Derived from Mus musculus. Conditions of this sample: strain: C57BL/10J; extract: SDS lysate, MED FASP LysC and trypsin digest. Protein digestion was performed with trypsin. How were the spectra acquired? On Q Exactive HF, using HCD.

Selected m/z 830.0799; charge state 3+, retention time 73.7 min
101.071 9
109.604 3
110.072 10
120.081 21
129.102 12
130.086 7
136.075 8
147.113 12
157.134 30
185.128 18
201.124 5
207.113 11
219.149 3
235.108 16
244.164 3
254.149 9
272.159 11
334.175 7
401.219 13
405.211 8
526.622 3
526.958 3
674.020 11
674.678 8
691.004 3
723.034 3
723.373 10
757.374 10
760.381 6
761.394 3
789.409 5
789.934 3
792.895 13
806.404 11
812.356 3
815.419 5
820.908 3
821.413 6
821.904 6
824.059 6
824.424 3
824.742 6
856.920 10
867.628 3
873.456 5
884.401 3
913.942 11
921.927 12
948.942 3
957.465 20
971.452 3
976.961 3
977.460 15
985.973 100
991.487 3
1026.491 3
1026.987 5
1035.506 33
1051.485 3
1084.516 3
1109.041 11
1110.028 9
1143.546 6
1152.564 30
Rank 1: AISFVGSNQAGEYIFERGSRN[+0.9840]GK (0.75) / something unlisted (0.25)
Measured neutral mass: 2487.218 Da
Ions assigned: 101.07 imm. Q; 120.08 imm. F; 129.10 y_1-H2O; 130.09 y_1-NH3; 136.08 imm. Y; 147.11 y_1; 157.13 a_2; 185.13 b_2; 201.12 IS internal; 207.11 SF-CO internal; 235.11 SF internal; 244.16 a_3; 254.15 b_3-H2O; 272.16 b_3; 334.18 SFV internal; 401.22 b_4-H2O; 757.37 y_13++; 792.90 y_14++; 806.40 y_22+++; 856.92 y_15++; 913.94 y_16++; 948.94 y_17-NH3++; 957.47 y_17++; 976.96 y_18-H2O++; 977.46 y_18-NH3++; 985.97 y_18++; 1026.49 y_19-H2O++; 1026.99 y_19-NH3++; 1035.51 y_19++; 1109.04 y_20++; 1143.55 b_12-H2O; 1152.56 y_21++